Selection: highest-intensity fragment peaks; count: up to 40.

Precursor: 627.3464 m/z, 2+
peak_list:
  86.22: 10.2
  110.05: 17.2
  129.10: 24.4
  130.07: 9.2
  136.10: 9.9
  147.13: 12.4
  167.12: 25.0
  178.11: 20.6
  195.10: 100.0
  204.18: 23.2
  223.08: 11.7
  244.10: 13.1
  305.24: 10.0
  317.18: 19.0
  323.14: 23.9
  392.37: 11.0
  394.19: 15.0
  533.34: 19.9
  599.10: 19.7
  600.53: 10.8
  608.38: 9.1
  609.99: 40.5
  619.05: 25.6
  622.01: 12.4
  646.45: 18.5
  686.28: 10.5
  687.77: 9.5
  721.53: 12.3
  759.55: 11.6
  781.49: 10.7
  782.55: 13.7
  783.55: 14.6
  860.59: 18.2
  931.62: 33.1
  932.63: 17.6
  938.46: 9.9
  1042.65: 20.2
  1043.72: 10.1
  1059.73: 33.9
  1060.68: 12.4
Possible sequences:
1. GHQATLLSELGK (confidence 99%)
Chemical formula: C54H92N16O18; Calculated monoisotopic mass: 1252.6776 Da; Share of listed intensity explained: 72%; Bond coverage: 10 of 11; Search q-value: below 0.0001; Protein's organism: Toxoplasma gondii; Residues the ladder does not order: S8-E9
Fragment ions: 86.22 -> imm L/I, 110.05 -> imm H, 129.10 -> y1-H2O, 147.13 -> y1, 167.12 -> a2, 178.11 -> b2-NH3, 195.10 -> b2, 204.18 -> y2, 305.24 -> b3-H2O, 317.18 -> y3, 323.14 -> b3, 394.19 -> b4, 533.34 -> y5, 599.10 -> y11 2+, 608.38 -> b6, 646.45 -> y6, 721.53 -> b7, 759.55 -> y7, 860.59 -> y8, 931.62 -> y9, 932.63 -> y9 isotope, 1042.65 -> y10-NH3, 1043.72 -> y10-NH3 isotope, 1059.73 -> y10, 1060.68 -> y10 isotope

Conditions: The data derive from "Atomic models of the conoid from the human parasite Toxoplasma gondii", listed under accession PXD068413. The analysed material came from Toxoplasma gondii. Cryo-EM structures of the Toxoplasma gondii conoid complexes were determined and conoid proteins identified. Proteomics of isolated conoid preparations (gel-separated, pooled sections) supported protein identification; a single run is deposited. Enzyme used for proteolysis: trypsin. Measured on Orbitrap Eclipse. The fragment scans are low resolution (about ±0.5 m/z).